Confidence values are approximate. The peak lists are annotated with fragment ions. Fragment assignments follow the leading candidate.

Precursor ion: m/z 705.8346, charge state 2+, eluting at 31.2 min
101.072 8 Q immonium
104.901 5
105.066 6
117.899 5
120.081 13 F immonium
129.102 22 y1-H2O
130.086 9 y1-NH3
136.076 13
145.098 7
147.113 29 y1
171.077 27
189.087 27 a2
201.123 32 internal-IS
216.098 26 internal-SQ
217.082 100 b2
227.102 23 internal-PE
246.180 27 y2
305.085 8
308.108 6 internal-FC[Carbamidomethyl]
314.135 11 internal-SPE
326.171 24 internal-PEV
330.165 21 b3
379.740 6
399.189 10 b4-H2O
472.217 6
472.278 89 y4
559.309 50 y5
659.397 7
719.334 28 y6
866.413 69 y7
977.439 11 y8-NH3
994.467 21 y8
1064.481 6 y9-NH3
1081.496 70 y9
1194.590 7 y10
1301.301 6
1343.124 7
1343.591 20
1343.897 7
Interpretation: TDISQFC[Carbamidomethyl]SPEVK
Probability: 99%
Modifications: carbamidomethylation on C7; Precursor error: +3.5 ppm; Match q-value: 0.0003; From protein: L-xylulose reductase (SMACR_02649, A0A8S9A606); Protein positions: 234-245; Neutral mass: 1409.655 Da; Order not shown by the fragments: T1-D2, P9-E10

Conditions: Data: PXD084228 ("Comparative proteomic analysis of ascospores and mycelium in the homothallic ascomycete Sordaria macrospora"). Organism(s): Sordaria macrospora. The sample: genotype: wild type; medium: SWG medium. Digestion: trypsin. Setup: Q Exactive HF, HCD.